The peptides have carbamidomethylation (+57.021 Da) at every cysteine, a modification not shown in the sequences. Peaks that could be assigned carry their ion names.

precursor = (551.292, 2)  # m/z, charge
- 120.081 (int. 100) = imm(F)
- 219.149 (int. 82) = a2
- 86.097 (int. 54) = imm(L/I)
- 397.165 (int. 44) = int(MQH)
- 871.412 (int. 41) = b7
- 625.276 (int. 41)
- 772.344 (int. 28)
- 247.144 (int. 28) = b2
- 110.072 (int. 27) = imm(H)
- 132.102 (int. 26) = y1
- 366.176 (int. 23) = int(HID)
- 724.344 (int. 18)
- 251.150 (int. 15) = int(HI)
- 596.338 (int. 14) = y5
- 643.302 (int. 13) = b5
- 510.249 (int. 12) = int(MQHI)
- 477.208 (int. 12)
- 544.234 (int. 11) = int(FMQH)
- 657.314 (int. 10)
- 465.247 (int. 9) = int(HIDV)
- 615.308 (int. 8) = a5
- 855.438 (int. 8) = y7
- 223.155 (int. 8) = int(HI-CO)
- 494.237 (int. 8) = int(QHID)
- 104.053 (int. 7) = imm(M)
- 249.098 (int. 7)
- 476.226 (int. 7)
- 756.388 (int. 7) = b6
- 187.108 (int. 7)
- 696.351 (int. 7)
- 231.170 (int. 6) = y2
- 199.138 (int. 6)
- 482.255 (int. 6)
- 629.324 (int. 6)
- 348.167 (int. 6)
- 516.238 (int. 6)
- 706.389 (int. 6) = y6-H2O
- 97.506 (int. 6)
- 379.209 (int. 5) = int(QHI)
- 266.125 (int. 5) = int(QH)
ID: VFMQHIDVL
P(correct): 0.99
Elemental formula: C51H80N12O13S; Calculated mass: 1100.5689 Da; Intensity explained: 77%; Backbone bonds with an ion: 6 of 8; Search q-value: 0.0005; Neutral mass: 1100.569 Da; Cleavage: one end was not made by the enzyme

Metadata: Taxonomy: Rattus norvegicus. Scent marks, urine or clitoral gland extracts diluted in 25 mM ammonium bicarbonate, in-solution trypsin digestion; nanoLC C18 (50 cm) 3-40% acetonitrile gradient, Q Exactive or Q Exactive HF, DDA top-10 HCD, label-free quantification. Recorded for this sample: method: nanoLC-MS/MS, data-dependent acquisition, label-free. Protease used: trypsin.